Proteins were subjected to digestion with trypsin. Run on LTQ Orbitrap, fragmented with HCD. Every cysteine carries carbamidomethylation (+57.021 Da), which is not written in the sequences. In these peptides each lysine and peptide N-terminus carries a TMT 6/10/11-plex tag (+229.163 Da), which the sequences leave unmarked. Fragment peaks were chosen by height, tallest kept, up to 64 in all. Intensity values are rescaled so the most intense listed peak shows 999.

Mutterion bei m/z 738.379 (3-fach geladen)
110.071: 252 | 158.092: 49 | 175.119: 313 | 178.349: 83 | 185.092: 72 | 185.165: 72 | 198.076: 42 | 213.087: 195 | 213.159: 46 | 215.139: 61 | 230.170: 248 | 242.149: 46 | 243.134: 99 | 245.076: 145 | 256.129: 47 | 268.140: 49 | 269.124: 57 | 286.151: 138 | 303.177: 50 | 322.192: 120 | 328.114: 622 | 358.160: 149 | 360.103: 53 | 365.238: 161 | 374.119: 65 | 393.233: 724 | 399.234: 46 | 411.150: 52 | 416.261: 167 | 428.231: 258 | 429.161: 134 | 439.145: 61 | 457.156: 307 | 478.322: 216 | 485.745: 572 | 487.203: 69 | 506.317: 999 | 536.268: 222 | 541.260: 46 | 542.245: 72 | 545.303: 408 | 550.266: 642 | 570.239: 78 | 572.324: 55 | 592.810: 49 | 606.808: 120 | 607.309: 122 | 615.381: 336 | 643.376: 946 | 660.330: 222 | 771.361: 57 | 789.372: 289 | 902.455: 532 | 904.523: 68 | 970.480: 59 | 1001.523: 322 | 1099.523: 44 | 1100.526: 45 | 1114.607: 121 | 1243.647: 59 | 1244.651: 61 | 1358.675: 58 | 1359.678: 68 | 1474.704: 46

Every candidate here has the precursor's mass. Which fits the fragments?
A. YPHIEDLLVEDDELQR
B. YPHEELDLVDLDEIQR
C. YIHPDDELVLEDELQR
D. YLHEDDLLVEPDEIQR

Option C: YIHPDDELVLEDELQR.

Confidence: 0.99
Peak annotations: 110.07 immonium H, 158.09 y1-17, 175.12 y1, 185.09 int(PD-28), 185.17 int(LV-28), 213.09 int(PD), 213.16 int(LV), 215.14 int(EL-28), 230.17 intact tag, 242.15 int(LQ), 243.13 int(EL), 245.08 int(DE), 286.15 y2-17, 303.18 y2, 322.19 b3^2, 328.11 int(PDD), 358.16 int(DEL), 360.10 int(DDE), 365.24 a1, 374.12 int(EDE), 393.23 b1, 399.23 y3-17, 416.26 y3, 428.23 b5^2, 457.16 int(PDDE), 478.32 a2, 485.75 b6^2, 487.20 int(LEDE), 506.32 b2, 541.26 b7-18^2, 545.30 y4, 550.27 b7^2, 570.24 int(PDDEL), 606.81 b8^2, 607.31 b8^2+i, 615.38 a3, 643.38 b3, 660.33 y5, 771.36 y6-18, 789.37 y6, 902.46 y7, 970.48 b6, 1001.52 y8, 1099.52 b7, 1100.53 b7+i, 1114.61 y9, 1243.65 y10, 1244.65 y10+i, 1358.68 y11, 1359.68 y11+i